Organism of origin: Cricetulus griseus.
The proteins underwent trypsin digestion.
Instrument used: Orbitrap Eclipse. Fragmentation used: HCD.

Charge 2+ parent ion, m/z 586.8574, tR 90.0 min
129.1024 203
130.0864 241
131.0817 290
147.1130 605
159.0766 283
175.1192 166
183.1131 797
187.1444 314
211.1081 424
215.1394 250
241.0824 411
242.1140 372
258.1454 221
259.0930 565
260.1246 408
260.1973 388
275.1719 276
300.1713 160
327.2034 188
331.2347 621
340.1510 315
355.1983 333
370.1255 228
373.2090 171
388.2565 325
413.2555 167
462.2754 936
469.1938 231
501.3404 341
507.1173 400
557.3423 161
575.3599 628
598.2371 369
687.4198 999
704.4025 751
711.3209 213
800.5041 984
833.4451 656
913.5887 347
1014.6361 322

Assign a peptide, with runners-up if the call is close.
SATLLWLIQK (confident)

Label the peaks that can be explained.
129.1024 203 y1-H2O
130.0864 241 y1-NH3
131.0817 290 a2
147.1130 605 y1
159.0766 283 b2
175.1192 166 ?
183.1131 797 ?
187.1444 314 internal TL-CO
211.1081 424 ?
215.1394 250 internal TL
241.0824 411 ?
242.1140 372 b3-H2O
258.1454 221 y2-NH3
259.0930 565 ?
260.1246 408 b3
260.1973 388 ?
275.1719 276 y2
300.1713 160 internal LW
327.2034 188 ?
331.2347 621 ?
340.1510 315 ?
355.1983 333 b4-H2O
370.1255 228 ?
373.2090 171 b4
388.2565 325 y3
413.2555 167 internal LLW
462.2754 936 ?
469.1938 231 ?
501.3404 341 y4
507.1173 400 ?
557.3423 161 ?
575.3599 628 ?
598.2371 369 ?
687.4198 999 y5
704.4025 751 ?
711.3209 213 ?
800.5041 984 y6
833.4451 656 ?
913.5887 347 y7
1014.6361 322 y8